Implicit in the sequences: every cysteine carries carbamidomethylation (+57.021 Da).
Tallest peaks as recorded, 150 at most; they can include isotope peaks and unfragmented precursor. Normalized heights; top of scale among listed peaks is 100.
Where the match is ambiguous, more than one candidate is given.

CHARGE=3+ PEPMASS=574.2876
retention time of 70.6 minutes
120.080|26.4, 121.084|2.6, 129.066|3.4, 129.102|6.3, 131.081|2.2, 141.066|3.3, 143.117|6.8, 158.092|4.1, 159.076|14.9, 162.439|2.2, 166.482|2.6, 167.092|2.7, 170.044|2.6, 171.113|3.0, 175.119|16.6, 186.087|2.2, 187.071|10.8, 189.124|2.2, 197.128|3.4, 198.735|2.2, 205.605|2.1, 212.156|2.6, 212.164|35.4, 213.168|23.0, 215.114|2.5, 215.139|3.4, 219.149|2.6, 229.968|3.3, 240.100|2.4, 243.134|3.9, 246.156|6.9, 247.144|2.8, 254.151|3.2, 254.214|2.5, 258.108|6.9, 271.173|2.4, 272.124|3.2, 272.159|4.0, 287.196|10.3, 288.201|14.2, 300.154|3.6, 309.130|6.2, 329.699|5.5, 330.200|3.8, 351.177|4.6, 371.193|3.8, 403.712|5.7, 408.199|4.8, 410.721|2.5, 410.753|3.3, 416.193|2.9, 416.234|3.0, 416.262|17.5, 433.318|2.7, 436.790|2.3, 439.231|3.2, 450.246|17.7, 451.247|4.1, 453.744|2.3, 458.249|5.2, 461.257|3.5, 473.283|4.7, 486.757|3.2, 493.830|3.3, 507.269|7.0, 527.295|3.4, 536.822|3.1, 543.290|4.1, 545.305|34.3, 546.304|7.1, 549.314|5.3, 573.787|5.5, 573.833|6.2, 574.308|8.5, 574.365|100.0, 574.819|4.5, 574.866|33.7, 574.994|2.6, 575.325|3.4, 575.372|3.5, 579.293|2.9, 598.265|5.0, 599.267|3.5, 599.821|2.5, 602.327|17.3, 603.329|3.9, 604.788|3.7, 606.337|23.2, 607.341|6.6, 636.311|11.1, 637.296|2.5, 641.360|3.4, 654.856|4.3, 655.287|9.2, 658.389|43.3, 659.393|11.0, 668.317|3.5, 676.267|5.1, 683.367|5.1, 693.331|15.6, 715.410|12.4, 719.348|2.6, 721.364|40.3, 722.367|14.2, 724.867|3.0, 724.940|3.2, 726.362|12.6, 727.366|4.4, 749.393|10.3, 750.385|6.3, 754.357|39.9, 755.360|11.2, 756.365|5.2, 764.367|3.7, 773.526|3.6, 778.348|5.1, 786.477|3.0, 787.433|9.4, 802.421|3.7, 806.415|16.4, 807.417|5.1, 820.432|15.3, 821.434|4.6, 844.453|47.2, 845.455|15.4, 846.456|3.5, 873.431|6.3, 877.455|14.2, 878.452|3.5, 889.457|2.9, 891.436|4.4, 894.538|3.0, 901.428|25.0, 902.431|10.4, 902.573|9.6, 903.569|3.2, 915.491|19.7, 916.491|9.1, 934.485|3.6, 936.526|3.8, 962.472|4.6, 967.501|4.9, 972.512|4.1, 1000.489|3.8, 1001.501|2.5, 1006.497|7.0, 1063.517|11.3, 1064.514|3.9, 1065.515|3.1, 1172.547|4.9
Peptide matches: {"EPWAFRGGLAGEFQR": "98%"}
Modifications: none | Calculated monoisotopic mass: 1719.8481 Da | Precursor error: -4.2 ppm | Explained intensity: 14% | Backbone bonds with an ion: 8 of 14 | Protein: Protein O-GlcNAcase (OGA, O60502) | Location: 677-691 | Species: Homo sapiens | Neutral mass: 1719.841 Da | Peptide ends: one end was not made by the enzyme
Marked peaks: imm. F = 120.080, b8 = 901.428, y3 = 450.246, y1 = 175.119, y7 = 820.432, y8 = 877.455, y5 = 636.311, b8 isotope = 902.431, y7 isotope = 821.434, y12++ = 654.856, b10++ = 543.290, y3 isotope = 451.247, y1-NH3 = 158.092, y7-H2O = 802.421, y9 = 934.485, y8 isotope = 878.452, y8++ = 439.231, y4 = 579.293, imm. F isotope = 121.084, y7++ = 410.721

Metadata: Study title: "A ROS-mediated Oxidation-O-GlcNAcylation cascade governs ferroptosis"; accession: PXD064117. Origin (species): Homo sapiens. Recorded for this sample: material: immunoprecipitated FOXK2 protein; extract: FOXK2 immunoprecipitation, S-Trap digest. Digested with trypsin. The mass spectrometer used was Orbitrap Fusion Lumos, with HCD as the fragmentation method.